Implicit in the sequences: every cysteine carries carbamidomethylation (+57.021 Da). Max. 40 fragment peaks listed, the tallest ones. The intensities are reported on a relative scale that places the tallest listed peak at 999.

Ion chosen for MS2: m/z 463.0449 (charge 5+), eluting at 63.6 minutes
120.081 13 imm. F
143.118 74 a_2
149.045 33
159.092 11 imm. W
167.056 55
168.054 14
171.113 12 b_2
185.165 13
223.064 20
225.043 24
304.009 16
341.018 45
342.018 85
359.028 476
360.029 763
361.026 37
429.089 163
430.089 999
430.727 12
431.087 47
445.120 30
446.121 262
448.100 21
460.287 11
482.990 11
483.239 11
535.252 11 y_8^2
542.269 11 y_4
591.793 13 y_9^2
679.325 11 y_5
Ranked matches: {"GIVLHELMHVLGFWHEHTR": 0.90}
Mods: none
Calculated monoisotopic mass: 2310.1844 Da
Error: +1.6 ppm
Share of listed intensity explained: 5%
Bond coverage: 5 of 18
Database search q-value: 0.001
From protein: Astacin-like metalloendopeptidase (ASTL, Q6HA08)
Precursor neutral mass: 2310.188 Da

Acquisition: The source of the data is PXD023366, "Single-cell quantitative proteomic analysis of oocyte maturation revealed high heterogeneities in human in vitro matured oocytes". The sample derives from Homo sapiens. The sample: material: oocyte (single cell); time: metaphase II; treatment: in vivo maturation. Enzyme: trypsin. Data were collected with HCD fragmentation on Q Exactive HF.